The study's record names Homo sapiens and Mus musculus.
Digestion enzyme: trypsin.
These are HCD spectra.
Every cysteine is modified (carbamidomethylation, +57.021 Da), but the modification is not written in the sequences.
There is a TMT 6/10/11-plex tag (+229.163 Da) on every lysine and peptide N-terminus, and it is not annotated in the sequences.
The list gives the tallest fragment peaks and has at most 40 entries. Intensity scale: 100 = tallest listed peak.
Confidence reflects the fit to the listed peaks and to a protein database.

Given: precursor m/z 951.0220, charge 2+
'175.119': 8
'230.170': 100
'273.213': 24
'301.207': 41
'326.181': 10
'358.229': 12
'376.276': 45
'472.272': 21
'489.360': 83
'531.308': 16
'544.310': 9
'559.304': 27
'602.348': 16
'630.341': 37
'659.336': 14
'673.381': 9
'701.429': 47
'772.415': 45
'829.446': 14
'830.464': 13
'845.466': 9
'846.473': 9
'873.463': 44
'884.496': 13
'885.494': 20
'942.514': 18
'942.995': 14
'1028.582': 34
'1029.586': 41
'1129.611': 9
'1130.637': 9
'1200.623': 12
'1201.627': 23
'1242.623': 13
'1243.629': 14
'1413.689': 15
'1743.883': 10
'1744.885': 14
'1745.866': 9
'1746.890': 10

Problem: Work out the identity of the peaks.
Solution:
376.28,y1+
489.36,y2+
1028.58,y7+
301.21,b1+
358.23,b2+
472.27,b3+
559.30,b4+
630.34,b5+
772.42,b7+
873.46,b8+
273.21,a1+
531.31,a4+
602.35,a5+
845.47,a8+
942.51,p-NH3++
230.17,tag ion
846.47,a8+ isotope
1029.59,y7+ isotope

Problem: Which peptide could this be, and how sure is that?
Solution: AGNSAAATPTEPDLK - 0.99